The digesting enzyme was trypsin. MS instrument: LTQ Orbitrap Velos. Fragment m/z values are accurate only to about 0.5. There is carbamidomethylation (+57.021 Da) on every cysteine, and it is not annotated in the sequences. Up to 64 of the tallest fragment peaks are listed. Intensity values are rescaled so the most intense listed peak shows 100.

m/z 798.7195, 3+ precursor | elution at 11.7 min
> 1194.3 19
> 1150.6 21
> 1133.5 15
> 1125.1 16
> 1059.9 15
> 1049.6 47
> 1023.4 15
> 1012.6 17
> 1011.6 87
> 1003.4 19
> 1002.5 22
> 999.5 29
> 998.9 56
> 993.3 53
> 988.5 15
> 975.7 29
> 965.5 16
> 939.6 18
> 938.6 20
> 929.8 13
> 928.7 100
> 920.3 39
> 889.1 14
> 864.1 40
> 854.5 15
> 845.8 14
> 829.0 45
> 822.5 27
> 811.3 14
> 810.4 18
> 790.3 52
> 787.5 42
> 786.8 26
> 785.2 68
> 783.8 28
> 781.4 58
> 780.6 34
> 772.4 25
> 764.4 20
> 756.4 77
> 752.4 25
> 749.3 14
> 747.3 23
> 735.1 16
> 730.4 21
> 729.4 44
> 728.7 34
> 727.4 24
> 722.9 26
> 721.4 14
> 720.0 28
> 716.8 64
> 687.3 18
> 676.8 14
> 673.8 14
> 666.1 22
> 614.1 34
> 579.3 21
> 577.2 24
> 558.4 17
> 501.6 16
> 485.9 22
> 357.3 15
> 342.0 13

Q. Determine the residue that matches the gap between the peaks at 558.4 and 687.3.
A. Gap 128.9: glutamate (E), residue mass 129.0.

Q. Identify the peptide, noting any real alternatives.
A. [-17.0265]-QGKLEEAAKPDEQGQDEGKPEK, firm, 99%

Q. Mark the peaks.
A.
928.7	y17++
1011.6	b19++
993.3	y18++
1049.6	y19++
864.1	y16++
728.7	y13++
1002.5	b19-H2O++
1150.6	b11
938.6	b9 or b18-H2O++
810.4	b8
687.3	y6
558.4	y5
1059.9	b20++
854.5	b16++
721.4	b7-H2O

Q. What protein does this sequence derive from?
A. Transcription elongation factor A like 3 (Tceal6, M0RBL8), residues 45 to 66.

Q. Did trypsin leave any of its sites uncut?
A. Missed after K3; count 1.

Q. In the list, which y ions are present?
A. y5, y6, y13, y16, y17, y18 and y19.

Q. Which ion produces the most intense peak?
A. The peak at m/z 928.7 belongs to y17++, i.e. the last 17 residues (EAAKPDEQGQDEGKPEK), charge 2+.